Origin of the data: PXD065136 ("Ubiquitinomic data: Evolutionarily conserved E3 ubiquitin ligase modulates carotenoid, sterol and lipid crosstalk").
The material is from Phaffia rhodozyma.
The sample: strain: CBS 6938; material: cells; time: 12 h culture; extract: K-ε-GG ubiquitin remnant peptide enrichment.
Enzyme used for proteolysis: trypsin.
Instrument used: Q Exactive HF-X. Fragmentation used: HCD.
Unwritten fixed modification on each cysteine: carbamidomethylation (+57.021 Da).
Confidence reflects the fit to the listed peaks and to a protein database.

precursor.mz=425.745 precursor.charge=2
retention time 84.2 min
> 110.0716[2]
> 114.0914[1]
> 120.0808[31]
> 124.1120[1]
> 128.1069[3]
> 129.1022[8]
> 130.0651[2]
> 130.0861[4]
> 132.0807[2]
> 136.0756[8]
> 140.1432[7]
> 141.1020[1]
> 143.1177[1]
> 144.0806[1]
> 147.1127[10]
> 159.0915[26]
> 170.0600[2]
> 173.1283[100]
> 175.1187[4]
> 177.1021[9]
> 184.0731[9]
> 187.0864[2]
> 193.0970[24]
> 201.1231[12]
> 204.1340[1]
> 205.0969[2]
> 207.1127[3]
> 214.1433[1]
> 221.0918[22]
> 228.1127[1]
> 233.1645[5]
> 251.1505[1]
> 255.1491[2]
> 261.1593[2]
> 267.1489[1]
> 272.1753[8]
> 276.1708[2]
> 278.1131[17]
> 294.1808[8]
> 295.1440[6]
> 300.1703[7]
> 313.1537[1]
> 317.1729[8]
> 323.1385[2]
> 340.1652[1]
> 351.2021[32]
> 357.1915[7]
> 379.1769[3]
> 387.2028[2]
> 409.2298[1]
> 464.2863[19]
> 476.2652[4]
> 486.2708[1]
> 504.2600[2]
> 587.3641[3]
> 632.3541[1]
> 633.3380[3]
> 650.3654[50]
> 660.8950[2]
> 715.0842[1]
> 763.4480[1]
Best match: SLWLGFK, 99%
Modified residues: none
Theoretical neutral mass: 849.4749 Da
Matched intensity: 69%
Cleavages seen: 6 of 6
Source protein: Uncharacterized protein (A0A0F7SM15)
Organism: Phaffia rhodozyma
Explained peaks:
imm F	120.0808
y1-H2O	129.1022
y1-NH3	130.0861
y1	147.1127
imm W	159.0915
a2	173.1283
int(GF-CO)	177.1021
b2	201.1231
int(GF)	205.0969
int(LW-CO)	272.1753
y2-H2O	276.1708
y2	294.1808
int(LW)	300.1703
y5-NH3(2+)	317.1729
y3	351.2021
int(WLG)	357.1915
b3	387.2028
y4	464.2863
int(WLGF)	504.2600
y5-NH3	633.3380
y5	650.3654
y6	763.4480